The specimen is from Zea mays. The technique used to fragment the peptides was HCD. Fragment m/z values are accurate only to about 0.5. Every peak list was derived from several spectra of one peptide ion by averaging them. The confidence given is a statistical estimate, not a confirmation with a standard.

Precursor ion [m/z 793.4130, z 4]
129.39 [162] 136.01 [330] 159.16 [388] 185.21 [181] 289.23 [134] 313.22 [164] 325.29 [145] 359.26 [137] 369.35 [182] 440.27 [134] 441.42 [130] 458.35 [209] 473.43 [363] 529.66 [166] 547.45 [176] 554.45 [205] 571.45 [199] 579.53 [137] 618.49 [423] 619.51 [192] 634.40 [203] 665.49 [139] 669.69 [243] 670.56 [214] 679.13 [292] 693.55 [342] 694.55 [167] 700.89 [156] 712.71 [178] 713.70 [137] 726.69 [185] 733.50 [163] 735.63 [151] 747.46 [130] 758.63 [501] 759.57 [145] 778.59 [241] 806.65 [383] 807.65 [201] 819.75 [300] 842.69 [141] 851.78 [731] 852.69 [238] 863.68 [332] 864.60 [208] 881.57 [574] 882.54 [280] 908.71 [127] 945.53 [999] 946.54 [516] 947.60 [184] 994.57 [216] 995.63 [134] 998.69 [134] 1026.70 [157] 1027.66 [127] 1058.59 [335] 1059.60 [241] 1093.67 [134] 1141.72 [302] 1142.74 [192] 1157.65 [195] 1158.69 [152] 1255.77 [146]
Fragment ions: 547.45 (y4), 618.49 (y5), 733.50 (y6), 945.53 (y8), 473.43 (y8^2), 1058.59 (y9), 1157.65 (y10), 579.53 (y10^2), 758.63 (y14^2), 851.78 (y15^2), 369.35 (b3), 693.55 (b7), 806.65 (b8), 863.68 (b9), 1026.70 (b10), 1141.72 (b11), 571.45 (b11^2), 1255.77 (b12), 679.13 (b13^2), 735.63 (b14^2), 842.69 (y15-18^2), 726.69 (b14-18^2), 819.75 (b15-18^2), 778.59 (a8), 185.21 (a2 or b3^2), 998.69 (a10 or b19-18^2), 136.01 (immonium Y), 159.16 (immonium W), 619.51 (y5 isotope), 694.55 (b7 isotope), 807.65 (b8 isotope), 864.60 (b9 isotope), 946.54 (y8 isotope), 1027.66 (b10 isotope), 1059.60 (y9 isotope), 1142.74 (b11 isotope), 1158.69 (y10 isotope)
ID: LVRPGGLIGYDNTLWN[+0.9840]GSVVLPDDAPM[+15.9949]RK (99%)
PTMs: deamidation on N16 and oxidation on M27
Chemical formula: C141H224N38O43S
Calculated mass: 3169.6230 Da
Matched intensity: 67%
Bonds covered: 16 of 28
From protein: Caffeoyl-CoA O-methyltransferase 2 (CCOAOMT2, Q9XGD5)
Location: 196-224
Residues whose order the peaks leave open: L1-R3, P4-L7, N16-V19, P22-D23, P26-K29